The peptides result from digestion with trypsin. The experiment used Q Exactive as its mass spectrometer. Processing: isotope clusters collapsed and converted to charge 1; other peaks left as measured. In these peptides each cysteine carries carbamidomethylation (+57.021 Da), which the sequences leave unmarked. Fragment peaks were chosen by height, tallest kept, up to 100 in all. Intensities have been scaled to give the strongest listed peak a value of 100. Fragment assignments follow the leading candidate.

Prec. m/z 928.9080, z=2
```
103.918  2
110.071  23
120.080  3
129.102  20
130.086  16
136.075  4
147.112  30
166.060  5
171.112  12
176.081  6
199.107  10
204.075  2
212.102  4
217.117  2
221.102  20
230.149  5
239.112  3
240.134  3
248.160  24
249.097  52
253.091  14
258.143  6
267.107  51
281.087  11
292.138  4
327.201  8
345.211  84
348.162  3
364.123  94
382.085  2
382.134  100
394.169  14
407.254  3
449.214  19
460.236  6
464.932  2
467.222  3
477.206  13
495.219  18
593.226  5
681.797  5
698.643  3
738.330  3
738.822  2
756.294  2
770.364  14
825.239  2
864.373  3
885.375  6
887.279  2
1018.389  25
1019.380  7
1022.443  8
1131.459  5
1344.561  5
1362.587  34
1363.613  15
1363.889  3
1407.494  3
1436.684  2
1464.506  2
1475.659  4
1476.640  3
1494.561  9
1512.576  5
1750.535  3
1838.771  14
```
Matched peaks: 147.11 = y1; 248.16 = y2; 345.21 = y3; 460.24 = y4; 770.36 = y6; 1022.44 = y8; 1362.59 = y11; 681.80 = y11++; 1475.66 = y12; 738.33 = y12++; 864.37 = y14++; 267.11 = b2; 382.13 = b3; 495.22 = b4; 1512.58 = b12; 129.10 = y1-H2O; 130.09 = y1-NH3; 230.15 = y2-H2O; 327.20 = y3-H2O; 1344.56 = y11-H2O; 249.10 = b2-H2O; 364.12 = b3-H2O; 477.21 = b4-H2O; 1494.56 = b12-H2O; 239.11 = a2; 467.22 = a4; 171.11 = internal PT-CO; 199.11 = internal PT; 212.10 = internal PN; 253.09 = internal HD; 593.23 = internal PNEHD; 756.29 = internal PNEHDY; 110.07 = imm(H); 120.08 = imm(F); 136.08 = imm(Y)
Possible peptides:
- EHDLPNEHDYFDPTK (99%)
Modifications: none; Elemental formula: C82H113N21O29; Theoretical neutral mass: 1855.8013 Da; Error: +0.1 ppm; Bond coverage: 10 of 14; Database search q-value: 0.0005; Stretches of unproven order: P5-E7, H8-D9, Y10-F11